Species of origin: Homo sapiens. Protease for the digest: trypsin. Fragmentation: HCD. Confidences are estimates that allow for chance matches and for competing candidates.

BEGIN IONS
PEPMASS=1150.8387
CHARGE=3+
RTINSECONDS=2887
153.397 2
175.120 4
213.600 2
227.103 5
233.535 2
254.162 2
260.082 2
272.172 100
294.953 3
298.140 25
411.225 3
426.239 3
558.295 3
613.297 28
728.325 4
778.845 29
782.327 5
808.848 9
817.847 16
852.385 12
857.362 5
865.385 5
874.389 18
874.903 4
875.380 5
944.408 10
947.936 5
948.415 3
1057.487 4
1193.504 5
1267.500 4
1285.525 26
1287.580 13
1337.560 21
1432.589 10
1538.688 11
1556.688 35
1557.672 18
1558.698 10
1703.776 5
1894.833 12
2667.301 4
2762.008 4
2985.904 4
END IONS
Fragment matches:
ion	m/z
y1	175.120
y2	272.172
y5	613.297
y6	728.325
y7	857.362
y11	1287.580
y14	1556.688
y14 2+	778.845
y15	1703.776
y15 2+	852.385
y19 2+	1057.487
b14	1193.504
b16	1337.560
b18 2+	782.327
b19 2+	817.847
b20 2+	874.389
b21	1894.833
b21 2+	947.936
y2-H2O	254.162
y5-H2O 2+	298.140
y14-H2O	1538.688
y31-H2O 2+	1558.698
b10-H2O	875.380
b19-H2O 2+	808.848
b20-H2O 2+	865.385
PE internal	227.103
PEAL internal	411.225
PEALF internal	558.295
Putative IDs:
1. GMAGPLDHGGGGGEGSPEALFPGDGPYLEDPEDPR (probable, 90%)
Formula: C148H216N40O54S
Precursor mass error: -4.7 ppm
Cleavages seen: 12 of 34
Measured neutral mass: 3449.494 Da
Order not shown by the fragments: G1-E14, G15-S16, P17-E18, P22-D24, G25-L28, P31-D33